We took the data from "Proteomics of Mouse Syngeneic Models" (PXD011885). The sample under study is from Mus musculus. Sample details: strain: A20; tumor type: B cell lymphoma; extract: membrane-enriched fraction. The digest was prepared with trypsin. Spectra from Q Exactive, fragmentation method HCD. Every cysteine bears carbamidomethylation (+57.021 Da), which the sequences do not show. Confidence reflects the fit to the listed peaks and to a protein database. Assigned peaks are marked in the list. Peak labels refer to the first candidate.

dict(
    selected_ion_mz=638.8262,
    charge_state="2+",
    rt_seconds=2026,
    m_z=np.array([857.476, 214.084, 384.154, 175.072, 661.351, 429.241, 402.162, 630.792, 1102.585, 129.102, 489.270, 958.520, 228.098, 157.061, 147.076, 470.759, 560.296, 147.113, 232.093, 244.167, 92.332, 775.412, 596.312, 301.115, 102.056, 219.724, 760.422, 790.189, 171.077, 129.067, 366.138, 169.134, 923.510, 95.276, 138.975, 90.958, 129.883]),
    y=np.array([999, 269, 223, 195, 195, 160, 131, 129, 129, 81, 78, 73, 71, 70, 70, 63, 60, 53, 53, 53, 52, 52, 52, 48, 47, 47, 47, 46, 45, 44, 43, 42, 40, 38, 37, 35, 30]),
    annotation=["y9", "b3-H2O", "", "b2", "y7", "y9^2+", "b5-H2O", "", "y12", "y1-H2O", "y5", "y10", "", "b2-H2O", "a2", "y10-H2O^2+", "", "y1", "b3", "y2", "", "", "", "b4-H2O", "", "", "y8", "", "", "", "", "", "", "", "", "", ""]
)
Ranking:
* SSGSTPVTAASSPK [almost certain]
Modified residues: none
Chemical formula: C52H89N15O22
Calculated monoisotopic mass: 1275.6307 Da
Explained intensity: 71%
Bond coverage: 9 of 13
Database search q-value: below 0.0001